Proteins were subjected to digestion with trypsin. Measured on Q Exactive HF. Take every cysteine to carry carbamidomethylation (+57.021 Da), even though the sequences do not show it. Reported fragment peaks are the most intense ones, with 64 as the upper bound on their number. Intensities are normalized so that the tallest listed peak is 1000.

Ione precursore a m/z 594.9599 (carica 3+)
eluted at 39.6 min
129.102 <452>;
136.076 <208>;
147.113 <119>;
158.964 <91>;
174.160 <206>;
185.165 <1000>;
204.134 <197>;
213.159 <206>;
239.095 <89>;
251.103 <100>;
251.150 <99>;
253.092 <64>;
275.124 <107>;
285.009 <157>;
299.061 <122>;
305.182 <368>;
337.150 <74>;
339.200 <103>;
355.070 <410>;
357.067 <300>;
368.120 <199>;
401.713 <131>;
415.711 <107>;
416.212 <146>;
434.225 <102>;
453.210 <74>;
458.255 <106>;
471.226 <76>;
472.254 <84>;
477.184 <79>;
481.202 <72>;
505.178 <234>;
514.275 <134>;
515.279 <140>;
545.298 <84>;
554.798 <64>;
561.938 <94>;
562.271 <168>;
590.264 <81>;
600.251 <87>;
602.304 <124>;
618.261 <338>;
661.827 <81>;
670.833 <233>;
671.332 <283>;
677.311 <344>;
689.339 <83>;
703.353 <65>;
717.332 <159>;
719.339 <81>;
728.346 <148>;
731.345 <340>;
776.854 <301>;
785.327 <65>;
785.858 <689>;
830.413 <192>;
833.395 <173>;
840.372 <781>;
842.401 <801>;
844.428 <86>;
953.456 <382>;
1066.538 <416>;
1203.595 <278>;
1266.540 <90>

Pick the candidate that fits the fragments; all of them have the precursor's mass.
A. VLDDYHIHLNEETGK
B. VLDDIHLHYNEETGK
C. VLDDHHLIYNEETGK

C

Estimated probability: 0.99
Peak identities: 129.102: y_1-H2O, 136.076: imm. Y, 147.113: y_1, 185.165: a_2, 204.134: y_2, 213.159: b_2, 251.150: internal HL, 253.092: internal DH, 275.124: internal HH, 305.182: y_3, 368.120: internal DDH, 415.711: b_7^2, 416.212: y_4-H2O, 434.225: y_4, 472.254: b_8^2, 481.202: internal LDDH, 505.178: internal DDHH, 561.938: y_14^3, 562.271: y_14^3 iso1, 602.304: y_10^2, 661.827: y_11-H2O^2, 670.833: y_11^2, 671.332: y_11^2 iso1, 677.311: y_6, 689.339: a_6, 717.332: b_6, 719.339: y_12-H2O^2, 728.346: y_12^2, 776.854: y_13-H2O^2, 785.858: y_13^2, 830.413: b_7, 833.395: y_14-H2O^2, 840.372: y_7, 842.401: y_14^2, 953.456: y_8, 1066.538: y_9, 1203.595: y_10